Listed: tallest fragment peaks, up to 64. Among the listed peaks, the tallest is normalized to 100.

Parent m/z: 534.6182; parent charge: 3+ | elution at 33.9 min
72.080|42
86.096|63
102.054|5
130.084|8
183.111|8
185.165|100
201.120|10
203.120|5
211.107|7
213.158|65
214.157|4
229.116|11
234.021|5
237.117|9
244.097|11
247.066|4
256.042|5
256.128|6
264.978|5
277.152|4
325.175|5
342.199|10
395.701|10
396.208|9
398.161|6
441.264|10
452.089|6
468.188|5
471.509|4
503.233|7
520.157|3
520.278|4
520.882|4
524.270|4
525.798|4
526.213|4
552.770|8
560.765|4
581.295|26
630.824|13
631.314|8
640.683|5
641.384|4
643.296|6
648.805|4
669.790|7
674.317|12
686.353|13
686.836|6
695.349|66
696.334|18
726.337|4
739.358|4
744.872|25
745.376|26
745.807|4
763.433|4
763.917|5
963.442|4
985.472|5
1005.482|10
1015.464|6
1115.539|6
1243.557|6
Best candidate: IVEVGVSEERVEEK
Match probability: 0.90
Lower-ranked matches: nothing close
Modifications: none | Molecular formula: C68H116N18O26 | Error: +1.2 ppm | From protein: Translocase of chloroplast 120 (L484_024969, W9QKE7) | Residues the ladder does not order: S7-K14
Fragment matches: a(2)+ at 185.165; y(12)++ at 695.349; b(2)+ at 213.158; imm L/I at 86.096; imm V at 72.080; y(10)++ at 581.295; y(13)++ isotope at 745.376; y(13)++ at 744.872; y(11)++ at 630.824; y(12)-H2O++ at 686.353; internal VE at 229.116; b(3)+ at 342.199; internal VE-CO at 201.120; b(4)+ at 441.264; y(8)+ at 1005.482; y(1)-NH3+ at 130.084; y(9)++ at 552.770; internal VE-H2O at 211.107; y(8)++ at 503.233; y(12)-NH3++ at 686.836; imm E at 102.054

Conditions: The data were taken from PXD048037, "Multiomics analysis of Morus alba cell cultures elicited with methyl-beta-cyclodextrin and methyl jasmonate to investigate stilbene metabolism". In terms of species, the sample is from Morus alba. Sample details: material: suspension culture cells; extract: total protein, phenol extraction, tryptic digest. Proteolytic enzyme: trypsin. Instrument used: 6550 iFunnel Q-TOF LC/MS. Fragmentation used: CID.